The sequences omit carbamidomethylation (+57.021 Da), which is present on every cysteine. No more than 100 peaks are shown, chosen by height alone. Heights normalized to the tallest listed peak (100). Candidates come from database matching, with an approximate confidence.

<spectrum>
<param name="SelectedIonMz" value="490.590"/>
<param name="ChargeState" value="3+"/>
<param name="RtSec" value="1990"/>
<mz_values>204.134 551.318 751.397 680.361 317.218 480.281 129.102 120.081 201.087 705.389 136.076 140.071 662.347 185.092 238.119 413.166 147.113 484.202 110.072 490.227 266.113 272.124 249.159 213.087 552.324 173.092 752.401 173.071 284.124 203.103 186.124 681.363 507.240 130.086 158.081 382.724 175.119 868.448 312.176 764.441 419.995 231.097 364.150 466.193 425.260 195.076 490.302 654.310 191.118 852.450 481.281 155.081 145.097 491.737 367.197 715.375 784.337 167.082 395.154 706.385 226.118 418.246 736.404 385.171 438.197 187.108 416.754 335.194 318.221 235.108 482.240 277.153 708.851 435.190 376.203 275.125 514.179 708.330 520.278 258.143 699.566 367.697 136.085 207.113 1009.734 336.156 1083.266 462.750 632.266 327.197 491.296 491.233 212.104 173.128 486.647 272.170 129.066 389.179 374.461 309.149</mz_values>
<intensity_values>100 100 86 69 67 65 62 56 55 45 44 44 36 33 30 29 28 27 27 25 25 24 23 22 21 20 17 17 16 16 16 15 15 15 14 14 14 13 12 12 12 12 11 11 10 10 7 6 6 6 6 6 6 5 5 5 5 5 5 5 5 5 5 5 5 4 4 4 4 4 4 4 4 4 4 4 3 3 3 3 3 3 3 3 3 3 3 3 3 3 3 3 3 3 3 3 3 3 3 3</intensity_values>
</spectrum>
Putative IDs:
1. TKMKETAEAYLGK (0.90)
Molecular formula: C64H108N16O21S
Theoretical neutral mass: 1468.7596 Da
Cleavages seen: 8 of 12
From protein: Endoplasmic reticulum chaperone BiP (HSPA5, P11021)
Measured neutral mass: 1468.748 Da
Annotation:
  147.113 y1
  204.134 y2
  317.218 y3
  480.281 y4
  551.318 y5
  680.361 y6
  751.397 y7
  376.203 y7^2
  852.450 y8
  129.102 y1-H2O
  130.086 y1-NH3
  186.124 y2-H2O
  187.108 y2-NH3
  662.347 y6-H2O
  367.197 y7-H2O^2
  482.240 y9-H2O^2
  145.097 internal TA-CO
  155.081 internal TA-H2O
  173.092 internal TA
  201.087 internal AE
  203.103 internal ET-CO
  207.113 internal AY-CO
  213.087 internal ET-H2O
  231.097 internal ET
  235.108 internal AY
  249.159 internal YL-CO
  258.143 internal KE
  272.124 internal AEA
  277.153 internal YL
  364.150 internal EAY
  435.190 internal AEAY
  136.076 imm Y
  318.221 y3 M+1
  367.697 y7-H2O^2 M+1
  481.281 y4 M+1
  552.324 y5 M+1
  681.363 y6 M+1
  752.401 y7 M+1

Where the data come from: The sample originates from Homo sapiens. Fragmentation was carried out by HCD.